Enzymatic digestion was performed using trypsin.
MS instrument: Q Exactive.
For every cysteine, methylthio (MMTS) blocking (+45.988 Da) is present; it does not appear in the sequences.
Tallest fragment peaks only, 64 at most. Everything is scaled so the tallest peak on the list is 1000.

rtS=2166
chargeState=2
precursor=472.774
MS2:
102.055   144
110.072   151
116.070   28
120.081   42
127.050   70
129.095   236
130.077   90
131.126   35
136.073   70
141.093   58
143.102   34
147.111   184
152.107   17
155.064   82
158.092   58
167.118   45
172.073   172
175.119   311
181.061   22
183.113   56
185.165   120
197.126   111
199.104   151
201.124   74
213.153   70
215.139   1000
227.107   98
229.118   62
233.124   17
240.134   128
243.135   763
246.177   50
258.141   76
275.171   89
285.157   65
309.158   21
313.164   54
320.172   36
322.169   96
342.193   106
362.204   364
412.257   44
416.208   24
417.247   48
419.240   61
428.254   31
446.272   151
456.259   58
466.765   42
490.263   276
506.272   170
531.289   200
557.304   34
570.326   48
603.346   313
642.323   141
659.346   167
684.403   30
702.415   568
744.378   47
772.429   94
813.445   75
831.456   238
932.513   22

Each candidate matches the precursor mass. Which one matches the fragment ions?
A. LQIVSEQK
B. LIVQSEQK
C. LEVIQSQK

C, i.e. LEVIQSQK.

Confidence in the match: 0.99
Peaks accounted for: 102.055 -> immonium E, 147.111 -> y(1), 201.124 -> int(EV-CO), 215.139 -> a(2), 229.118 -> int(EV), 243.135 -> b(2), 275.171 -> y(2), 362.204 -> y(3), 428.254 -> int(VIQS), 490.263 -> y(4), 603.346 -> y(5), 684.403 -> y(6)-H2O, 702.415 -> y(6), 813.445 -> y(7)-H2O, 831.456 -> y(7)